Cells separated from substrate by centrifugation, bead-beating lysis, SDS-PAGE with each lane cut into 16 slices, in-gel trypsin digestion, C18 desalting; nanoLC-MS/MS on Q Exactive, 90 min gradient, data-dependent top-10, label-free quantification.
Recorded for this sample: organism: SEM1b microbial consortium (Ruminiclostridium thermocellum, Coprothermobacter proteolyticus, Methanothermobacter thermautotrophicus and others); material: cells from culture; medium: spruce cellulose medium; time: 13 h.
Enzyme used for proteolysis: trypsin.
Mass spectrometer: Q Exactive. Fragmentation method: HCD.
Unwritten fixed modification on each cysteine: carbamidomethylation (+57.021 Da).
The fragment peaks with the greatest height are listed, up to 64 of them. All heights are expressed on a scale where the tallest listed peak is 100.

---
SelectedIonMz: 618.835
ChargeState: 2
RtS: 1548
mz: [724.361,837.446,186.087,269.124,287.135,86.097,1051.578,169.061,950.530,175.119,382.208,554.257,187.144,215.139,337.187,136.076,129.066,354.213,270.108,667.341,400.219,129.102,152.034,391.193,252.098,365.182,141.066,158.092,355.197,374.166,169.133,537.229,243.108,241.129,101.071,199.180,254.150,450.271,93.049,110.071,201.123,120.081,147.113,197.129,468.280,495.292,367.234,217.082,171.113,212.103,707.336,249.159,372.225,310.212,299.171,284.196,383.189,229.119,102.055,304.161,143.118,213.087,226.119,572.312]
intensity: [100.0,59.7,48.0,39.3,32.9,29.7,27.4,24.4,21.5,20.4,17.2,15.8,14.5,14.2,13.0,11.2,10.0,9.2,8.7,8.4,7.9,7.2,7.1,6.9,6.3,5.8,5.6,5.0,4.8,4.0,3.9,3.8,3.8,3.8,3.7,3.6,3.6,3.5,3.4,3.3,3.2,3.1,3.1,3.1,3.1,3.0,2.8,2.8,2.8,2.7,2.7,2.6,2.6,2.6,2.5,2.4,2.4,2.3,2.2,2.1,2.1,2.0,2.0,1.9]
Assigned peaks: imm. L/I at 86.097; imm. Q at 101.071; imm. E at 102.055; imm. Y at 136.076; int IG-28 at 143.118; a(2) at 158.092; b(2)-17 at 169.061; int IG at 171.113; y(1) at 175.119; b(2) at 186.087; int TL-28 at 187.144; int TL-18 at 197.129; int TL at 215.139; int SE at 217.082; b(3)-18 at 269.124; b(3)-17 at 270.108; int LIG at 284.196; b(3) at 287.135; y(2) at 304.161; a(4) at 372.225; y(3)-17 at 374.166; b(4)-18 at 382.208; b(4)-17 at 383.189; y(3) at 391.193; b(4) at 400.219; b(5)-18 at 495.292; y(4)-17 at 537.229; y(4) at 554.257; y(5) at 667.341; y(6)-17 at 707.336; y(6) at 724.361; y(7) at 837.446; y(8) at 950.530; y(9) at 1051.578
Call: GQTLIGLYSER
Match confidence: secure, 99%
Elemental formula: C54H89N15O18 | Calculated monoisotopic mass: 1235.6510 Da | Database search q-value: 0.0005 | Source protein: Shikimate kinase (aroK, A3DI60) | Protein's organism: Acetivibrio thermocellus | Order not fixed by the main ion series: G1-Q2